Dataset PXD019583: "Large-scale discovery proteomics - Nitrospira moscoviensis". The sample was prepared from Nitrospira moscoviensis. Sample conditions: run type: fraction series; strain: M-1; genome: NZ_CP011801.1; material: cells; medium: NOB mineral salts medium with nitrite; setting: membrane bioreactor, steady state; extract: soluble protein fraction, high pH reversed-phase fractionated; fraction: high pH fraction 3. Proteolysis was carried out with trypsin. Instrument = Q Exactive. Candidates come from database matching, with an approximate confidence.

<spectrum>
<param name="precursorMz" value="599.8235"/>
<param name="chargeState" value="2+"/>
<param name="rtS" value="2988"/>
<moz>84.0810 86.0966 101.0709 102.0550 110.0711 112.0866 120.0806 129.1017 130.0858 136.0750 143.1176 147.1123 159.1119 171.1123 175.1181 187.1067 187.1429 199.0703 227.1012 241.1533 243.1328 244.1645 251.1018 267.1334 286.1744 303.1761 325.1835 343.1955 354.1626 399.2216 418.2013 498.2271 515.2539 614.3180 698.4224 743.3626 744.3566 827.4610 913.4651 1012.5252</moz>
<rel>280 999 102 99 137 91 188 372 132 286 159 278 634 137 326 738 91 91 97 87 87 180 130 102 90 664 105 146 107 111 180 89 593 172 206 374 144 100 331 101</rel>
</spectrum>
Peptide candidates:
  SVVGIEVPN[+0.9840]GAR | 98%
Mods: deamidation on N9
Formula: C51H87N15O18
Theoretical neutral mass: 1197.6354 Da
Mass error: -2.4 ppm
Matched intensity: 66%
Bonds covered: 9 of 11
Source protein: DNA translocase FtsK 2 (ftsK, A0A0K2G7I9)
Stretches of unproven order: S1-V2, G10-A11
Annotation:
mz,ion
175.1181,y1
303.1761,y3
418.2013,y4
515.2539,y5
614.3180,y6
743.3626,y7
913.4651,y9
187.1067,b2
286.1744,b3
343.1955,b4
498.2271,y5-17
325.1835,b4-18
159.1119,a2
143.1176,int. GI-28
171.1123,int. GI
243.1328,int. IE
399.2216,int. VGIE
86.0966,L/I immonium
102.0550,E immonium
112.0866,R-17 immonium